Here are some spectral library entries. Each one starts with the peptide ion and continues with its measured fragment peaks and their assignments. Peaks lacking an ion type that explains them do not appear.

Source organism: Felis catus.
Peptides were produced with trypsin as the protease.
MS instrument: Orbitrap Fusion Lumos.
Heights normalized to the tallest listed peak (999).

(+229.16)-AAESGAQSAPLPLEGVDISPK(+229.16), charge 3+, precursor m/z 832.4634
230.1700=999 "intact tag"
376.2758=490 "y1"
473.3279=692 "y2"
560.3603=273 "y3"
673.4414=194 "y4"
716.3727=195 "b6"
788.4700=263 "y5"
931.4638=243 "b8"
944.5589=171 "y7"
984.4969=163 "b9-H2O"
1002.5133=211 "b9"
1212.6460=202 "b11"
ID confidence: secure, 99%

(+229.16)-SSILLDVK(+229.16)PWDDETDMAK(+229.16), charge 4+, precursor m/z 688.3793
104.0526=72 "imm. M"
230.1700=351 "intact tag"
256.1443=47 "int. PW-CO"
284.1391=53 "int. PW"
317.2015=48 "b1"
376.2757=417 "y1"
399.1663=52 "int. PWD"
404.2339=66 "b2"
447.3129=472 "y2"
489.3229=47 "a3"
514.1940=73 "int. PWDD"
517.3184=153 "b3"
572.3608=43 "int. DVK(+229.16)"
578.3533=222 "y3"
630.4023=261 "b4"
657.9236=999 "b8^2"
693.3806=134 "y4"
743.4862=69 "b5"
794.4302=70 "y5"
857.0026=108 "b11^2"
858.5123=262 "b6"
914.5137=101 "b12^2"
957.5818=63 "b7"
979.0338=74 "b13^2"
1087.0741=202 "b15^2"
ID confidence: secure, 99%

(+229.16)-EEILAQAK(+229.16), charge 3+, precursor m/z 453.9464
101.0707=63 "imm. Q"
200.1027=55 "int. AQ"
230.1700=393 "intact tag"
331.2174=45 "a1"
359.2122=113 "b1"
376.2754=692 "y1"
430.2852=71 "y2-NH3"
447.3126=609 "y2"
460.2596=85 "a2"
488.2547=809 "b2"
558.3444=213 "y3-NH3"
573.3448=186 "a3"
575.3705=197 "y3"
601.3389=999 "b3"
629.3825=72 "y4-NH3"
646.4070=120 "y4"
686.4289=42 "a4"
714.4219=620 "b4"
785.4587=142 "b5"
ID confidence: secure, 99%

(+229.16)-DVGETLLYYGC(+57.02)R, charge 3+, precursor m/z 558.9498
133.0426=289 "imm. C(cam)"
136.0754=662 "imm. Y"
230.1699=866 "intact tag"
392.1701=201 "y3"
501.2845=304 "b3"
555.2338=671 "y4"
630.3290=462 "b4"
713.3658=480 "b5-H2O"
718.2978=999 "y5"
731.3764=691 "b5"
831.3801=445 "y6"
844.4632=543 "b6"
ID confidence: secure, 99%